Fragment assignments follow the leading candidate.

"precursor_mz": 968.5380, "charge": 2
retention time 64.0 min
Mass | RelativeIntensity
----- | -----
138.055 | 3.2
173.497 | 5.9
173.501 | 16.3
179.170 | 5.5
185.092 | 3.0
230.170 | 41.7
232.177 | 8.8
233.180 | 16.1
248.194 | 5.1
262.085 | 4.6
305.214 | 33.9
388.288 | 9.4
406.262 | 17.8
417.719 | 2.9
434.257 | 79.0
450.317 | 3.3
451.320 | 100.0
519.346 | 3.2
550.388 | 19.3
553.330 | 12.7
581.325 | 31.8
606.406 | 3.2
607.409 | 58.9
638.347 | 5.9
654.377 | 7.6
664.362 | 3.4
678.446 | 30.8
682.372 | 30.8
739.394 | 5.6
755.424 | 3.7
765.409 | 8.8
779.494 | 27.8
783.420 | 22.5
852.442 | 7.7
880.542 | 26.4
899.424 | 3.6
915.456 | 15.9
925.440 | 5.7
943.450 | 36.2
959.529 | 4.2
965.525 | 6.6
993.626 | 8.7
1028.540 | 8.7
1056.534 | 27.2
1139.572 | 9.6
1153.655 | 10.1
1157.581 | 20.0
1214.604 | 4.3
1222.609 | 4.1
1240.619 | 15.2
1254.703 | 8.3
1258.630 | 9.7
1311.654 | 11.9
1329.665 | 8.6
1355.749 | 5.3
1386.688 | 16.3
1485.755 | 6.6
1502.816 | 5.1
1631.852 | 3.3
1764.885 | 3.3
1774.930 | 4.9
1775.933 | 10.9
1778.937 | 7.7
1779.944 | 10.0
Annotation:
| m/z | ion |
|---|---|
| 262.085 | int TC[+57.0215] |
| 305.214 | cleaved tag |
| 406.262 | a1 |
| 434.257 | b1 |
| 451.320 | y1 |
| 550.388 | y2 |
| 553.330 | a2 |
| 581.325 | b2 |
| 607.409 | y3 |
| 654.377 | a3 |
| 664.362 | b3-H2O |
| 678.446 | y4 |
| 682.372 | b3 |
| 755.424 | a4 |
| 765.409 | b4-H2O |
| 779.494 | y5 |
| 783.420 | b4 |
| 880.542 | y6 |
| 915.456 | a5 |
| 925.440 | b5-H2O |
| 943.450 | b5 |
| 959.529 | precursor-H2O++ |
| 993.626 | y7 |
| 1028.540 | a6 |
| 1056.534 | b6 |
| 1139.572 | b7-H2O |
| 1153.655 | y8 |
| 1157.581 | b7 |
| 1240.619 | b8-H2O |
| 1254.703 | y9 |
| 1258.630 | b8 |
| 1311.654 | b9-H2O |
| 1329.665 | b9 |
| 1355.749 | y10 |
| 1386.688 | b10 |
| 1485.755 | b11 |
| 1502.816 | y11 |
Candidate peptides:
- [+304.2071]-EFTTC[+57.0215]LTTAGVK[+304.2071]: 0.99
Modified residues: a TMTpro tag on the N-terminus, carbamidomethylation on C5 and a TMTpro tag on K12; Calculated mass: 1935.0632 Da; Precursor error: -0.9 ppm; Intensity explained: 79%; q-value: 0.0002; From protein: Family with sequence similarity 114, member A2 (Fam114a2, A0ABK0LAK6); Residues: 432-443; Protein's organism: Rattus norvegicus; Measured neutral mass: 1935.061 Da; Residues whose order the peaks leave open: none

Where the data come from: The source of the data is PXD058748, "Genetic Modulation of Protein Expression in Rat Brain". The sample was taken from Rattus norvegicus. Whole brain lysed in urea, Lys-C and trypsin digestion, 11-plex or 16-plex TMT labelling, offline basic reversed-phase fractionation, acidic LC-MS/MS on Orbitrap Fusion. Sample conditions: material: whole brain. Enzyme: trypsin. Run on Orbitrap Fusion, fragmented with HCD.